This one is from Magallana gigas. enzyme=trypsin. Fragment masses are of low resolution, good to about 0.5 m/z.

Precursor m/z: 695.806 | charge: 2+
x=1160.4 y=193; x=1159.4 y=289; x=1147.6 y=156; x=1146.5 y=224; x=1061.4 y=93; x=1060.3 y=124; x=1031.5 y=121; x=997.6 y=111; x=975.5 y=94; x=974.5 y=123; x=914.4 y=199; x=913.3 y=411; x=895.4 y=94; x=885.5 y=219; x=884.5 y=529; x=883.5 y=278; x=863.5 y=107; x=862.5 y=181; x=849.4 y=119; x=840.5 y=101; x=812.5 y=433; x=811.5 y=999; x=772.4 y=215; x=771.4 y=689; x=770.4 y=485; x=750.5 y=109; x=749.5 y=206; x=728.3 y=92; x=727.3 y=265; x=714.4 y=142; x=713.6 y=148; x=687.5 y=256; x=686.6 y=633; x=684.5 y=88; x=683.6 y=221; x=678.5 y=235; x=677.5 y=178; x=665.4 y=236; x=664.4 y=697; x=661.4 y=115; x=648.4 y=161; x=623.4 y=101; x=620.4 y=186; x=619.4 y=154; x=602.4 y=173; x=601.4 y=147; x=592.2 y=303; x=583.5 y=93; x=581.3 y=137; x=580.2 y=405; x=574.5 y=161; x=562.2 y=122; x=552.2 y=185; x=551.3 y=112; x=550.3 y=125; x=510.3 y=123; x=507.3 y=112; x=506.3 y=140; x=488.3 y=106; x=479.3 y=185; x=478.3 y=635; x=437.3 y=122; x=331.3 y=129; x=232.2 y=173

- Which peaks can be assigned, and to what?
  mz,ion
232.2,y2+ +GR
331.3,y3+ +V
478.3,y4+ +F
664.4,y5+ +W
811.5,y6+ +F
974.5,y7+ +Y
1031.5,y8+ +G
1146.5,y9+ +D
580.2,b5+
727.3,b6+ +F
913.3,b7+ +W
1060.3,b8+ +F
1159.4,b9+ +V
562.2,b5-H2O+
895.4,b7-H2O+
552.2,a5+
686.6,precursor-H2O++
479.3,y4+ M+1
581.3,b5+ M+1
665.4,y5+ M+1
728.3,b6+ M+1
812.5,y6+ M+1
914.4,b7+ M+1
975.5,y7+ M+1
1061.4,b8+ M+1
1147.6,y9+ M+1
1160.4,b9+ M+1

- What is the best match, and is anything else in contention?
  1. DEDGYFWFVGR, high

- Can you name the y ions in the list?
  y2, y3, y4, y5, y6, y7, y8 and y9.

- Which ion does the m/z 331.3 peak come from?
  The peak at m/z 331.3 comes from y3+, that is, the last 3 residues (VGR), charge 1+.